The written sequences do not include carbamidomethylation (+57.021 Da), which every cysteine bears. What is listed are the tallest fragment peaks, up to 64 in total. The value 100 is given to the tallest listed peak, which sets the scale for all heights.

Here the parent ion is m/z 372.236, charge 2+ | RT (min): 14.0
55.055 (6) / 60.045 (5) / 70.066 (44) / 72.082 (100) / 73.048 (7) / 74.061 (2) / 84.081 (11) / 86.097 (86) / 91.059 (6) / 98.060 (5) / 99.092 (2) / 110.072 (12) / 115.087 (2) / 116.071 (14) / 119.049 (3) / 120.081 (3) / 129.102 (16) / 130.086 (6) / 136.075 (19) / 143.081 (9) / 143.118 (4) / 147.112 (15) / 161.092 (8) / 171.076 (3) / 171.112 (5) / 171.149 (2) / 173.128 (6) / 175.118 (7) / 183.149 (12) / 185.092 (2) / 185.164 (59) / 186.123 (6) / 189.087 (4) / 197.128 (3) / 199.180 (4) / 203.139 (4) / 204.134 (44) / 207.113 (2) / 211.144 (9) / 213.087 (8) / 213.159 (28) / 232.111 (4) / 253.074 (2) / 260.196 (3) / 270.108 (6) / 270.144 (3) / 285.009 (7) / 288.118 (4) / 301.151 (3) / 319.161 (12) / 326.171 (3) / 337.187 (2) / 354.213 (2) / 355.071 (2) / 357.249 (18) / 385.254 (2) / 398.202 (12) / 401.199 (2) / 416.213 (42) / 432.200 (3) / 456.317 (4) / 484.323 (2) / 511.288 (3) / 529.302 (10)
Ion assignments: 147.112 (y1), 260.196 (y2), 357.249 (y3), 456.317 (y4), 189.087 (b2), 129.102 (y1-H2O), 130.086 (y1-NH3), 171.076 (b2-H2O), 270.144 (b3-H2O), 60.045 (a1), 161.092 (a2), 183.149 (int PL-CO), 197.128 (int VP), 211.144 (int PL), 70.066 (imm(P)), 72.082 (imm(V)), 74.061 (imm(T)), 84.081 (imm(K-NH3)), 86.097 (imm(L/I))
Call: STVVPLK - fair, 80%
Measured neutral mass: 742.457 Da

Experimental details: Origin (species): Homo sapiens. Formulations dissolved in 50 mM TEAB, reduced with DTT, alkylated with iodoacetamide, trypsin-digested overnight; LC-MS/MS on a Q Exactive. Proteolysis was carried out with trypsin. Spectra were recorded on Q Exactive using HCD fragmentation.